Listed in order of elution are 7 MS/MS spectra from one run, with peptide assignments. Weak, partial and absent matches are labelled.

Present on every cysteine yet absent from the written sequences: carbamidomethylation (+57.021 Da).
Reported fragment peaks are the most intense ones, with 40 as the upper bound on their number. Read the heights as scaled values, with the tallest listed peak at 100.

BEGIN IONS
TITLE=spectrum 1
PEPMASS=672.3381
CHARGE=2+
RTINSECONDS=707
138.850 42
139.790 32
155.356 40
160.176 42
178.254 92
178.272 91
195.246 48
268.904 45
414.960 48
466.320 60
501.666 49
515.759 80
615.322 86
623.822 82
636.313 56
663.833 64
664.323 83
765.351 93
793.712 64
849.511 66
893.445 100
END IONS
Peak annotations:
* 636.313 = y5
* 765.351 = y6
* 893.445 = y7
* 515.759 = y8 2+
* 663.833 = p-NH3 2+
ID: ALEHKEEAFNR [very likely]
Modifications: none | Chemical formula: C58H90N18O19 | Bonds covered: 4 of 10 | Measured neutral mass: 1342.662 Da | Residues the ladder does not order: A1-E3, E7-R11

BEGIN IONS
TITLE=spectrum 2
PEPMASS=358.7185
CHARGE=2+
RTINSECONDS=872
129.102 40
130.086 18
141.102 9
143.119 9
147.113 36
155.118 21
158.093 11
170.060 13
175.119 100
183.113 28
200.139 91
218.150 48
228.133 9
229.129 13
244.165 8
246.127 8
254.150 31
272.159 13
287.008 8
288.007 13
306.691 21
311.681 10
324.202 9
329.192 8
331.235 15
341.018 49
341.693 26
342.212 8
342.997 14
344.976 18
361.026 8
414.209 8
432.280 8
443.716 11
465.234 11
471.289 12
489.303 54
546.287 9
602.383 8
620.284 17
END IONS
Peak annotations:
* 147.113 = y1
* 218.150 = y2
* 331.235 = y3
* 432.280 = y4
* 489.303 = y5
* 602.383 = y6
* 228.133 = b2
* 129.102 = y1-H2O
* 130.086 = y1-NH3
* 471.289 = y5-H2O
* 200.139 = a2
* 254.150 = int(LGT-H2O)
* 272.159 = int(LGT)
ID: NLGTIAK [very likely]
Modifications: none | Chemical formula: C31H57N9O10 | Bonds covered: 6 of 6 | Measured neutral mass: 715.422 Da | Residues the ladder does not order: none

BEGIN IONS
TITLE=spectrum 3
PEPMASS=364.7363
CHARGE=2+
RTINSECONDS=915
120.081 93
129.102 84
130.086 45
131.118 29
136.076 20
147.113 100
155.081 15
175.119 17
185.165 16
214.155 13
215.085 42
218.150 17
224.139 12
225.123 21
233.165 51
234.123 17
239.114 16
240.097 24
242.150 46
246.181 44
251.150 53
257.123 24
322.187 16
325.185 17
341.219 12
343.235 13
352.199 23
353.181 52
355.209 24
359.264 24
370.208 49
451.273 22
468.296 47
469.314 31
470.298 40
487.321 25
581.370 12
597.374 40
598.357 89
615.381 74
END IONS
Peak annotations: none made
ID: unassigned
Measured neutral mass: 727.458 Da

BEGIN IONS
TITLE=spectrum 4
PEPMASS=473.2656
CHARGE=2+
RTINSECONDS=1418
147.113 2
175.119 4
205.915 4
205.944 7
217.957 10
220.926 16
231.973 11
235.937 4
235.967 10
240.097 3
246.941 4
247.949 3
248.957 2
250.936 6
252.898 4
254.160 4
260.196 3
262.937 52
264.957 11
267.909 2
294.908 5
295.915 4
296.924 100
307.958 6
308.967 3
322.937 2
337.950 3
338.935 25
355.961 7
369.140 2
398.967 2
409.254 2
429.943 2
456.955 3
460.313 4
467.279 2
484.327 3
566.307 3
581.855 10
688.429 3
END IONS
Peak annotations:
* 147.113 = y1
* 260.196 = y2
* 460.313 = y4
* 688.429 = y6
* 240.097 = b2-H2O
* 369.140 = b3-H2O
ID: EQEVTVLK [long shot] or EQEVSILK [long shot]
Measured neutral mass: 944.517 Da

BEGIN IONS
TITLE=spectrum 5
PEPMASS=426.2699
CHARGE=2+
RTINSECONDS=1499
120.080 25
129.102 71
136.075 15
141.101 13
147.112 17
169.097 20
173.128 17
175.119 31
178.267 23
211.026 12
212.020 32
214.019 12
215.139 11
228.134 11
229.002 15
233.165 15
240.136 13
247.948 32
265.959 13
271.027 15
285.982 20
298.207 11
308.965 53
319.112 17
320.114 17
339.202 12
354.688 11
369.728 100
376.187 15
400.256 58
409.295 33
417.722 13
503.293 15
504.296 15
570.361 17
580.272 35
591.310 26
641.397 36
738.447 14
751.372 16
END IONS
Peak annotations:
* 147.112 = y1
* 400.256 = y4
* 570.361 = y6
* 641.397 = y7
* 738.447 = y8
* 369.728 = y8 2+
* 129.102 = y1-H2O
* 240.136 = int(PAA)
* 339.202 = int(PAAV)
ID: IPAAVPVGK [very likely]
Modifications: none | Chemical formula: C40H70N10O10 | Bonds covered: 5 of 8 | Measured neutral mass: 850.525 Da | Residues the ladder does not order: A4-V5, P6-G8

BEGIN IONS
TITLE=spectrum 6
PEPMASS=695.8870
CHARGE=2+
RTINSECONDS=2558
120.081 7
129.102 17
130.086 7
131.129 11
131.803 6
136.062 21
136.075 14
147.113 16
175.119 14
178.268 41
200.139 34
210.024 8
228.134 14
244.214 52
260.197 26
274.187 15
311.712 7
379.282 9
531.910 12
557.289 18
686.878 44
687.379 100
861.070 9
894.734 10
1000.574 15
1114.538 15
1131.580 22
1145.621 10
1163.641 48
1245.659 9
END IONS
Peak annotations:
* 147.113 = y1
* 260.197 = y2
* 1000.574 = y8
* 1163.641 = y9
* 228.134 = b2
* 1131.580 = b9
* 129.102 = y1-H2O
* 130.086 = y1-NH3
* 1145.621 = y9-H2O
* 557.289 = b9-H2O 2+
* 200.139 = a2
* 686.878 = p-H2O 2+
* 687.379 = p-NH3 2+
* 136.075 = imm. Y
ID: QVYVDRLQELK [likely]
Measured neutral mass: 1389.759 Da

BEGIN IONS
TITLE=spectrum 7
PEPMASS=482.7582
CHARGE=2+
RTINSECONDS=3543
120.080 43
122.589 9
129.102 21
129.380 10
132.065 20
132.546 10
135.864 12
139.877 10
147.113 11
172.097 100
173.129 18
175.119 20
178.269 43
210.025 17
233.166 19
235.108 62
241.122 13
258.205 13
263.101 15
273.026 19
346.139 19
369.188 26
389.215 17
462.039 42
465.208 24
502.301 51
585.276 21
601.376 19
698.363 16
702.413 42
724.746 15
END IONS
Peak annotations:
* 175.119 = y1
* 389.215 = y3
* 502.301 = y4
* 601.376 = y5
* 702.413 = y6
* 263.101 = b2
* 346.139 = b3-H2O
* 235.108 = a2
* 120.080 = imm. F
ID: DFTVLVDR [very likely]
Modifications: none | Chemical formula: C43H69N11O14 | Bonds covered: 5 of 7 | Measured neutral mass: 963.502 Da | Residues the ladder does not order: D1-F2, V6-D7

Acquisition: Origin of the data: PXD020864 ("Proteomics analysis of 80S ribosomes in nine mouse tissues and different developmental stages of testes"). The material is from Mus musculus. 80S monosomes isolated; proteins extracted in urea buffer, trypsin digested, desalted on tC18 Sep-Pak; nanoLC (Easy-nLC 1200, PepMap C18 trap and 25 cm analytical column) coupled to Orbitrap Fusion Lumos. The sample: material: testis; time: adult; extract: 80S ribosome (monosome) proteins. Cleaved with trypsin. Instrument: Orbitrap Fusion Lumos (fragmentation by HCD).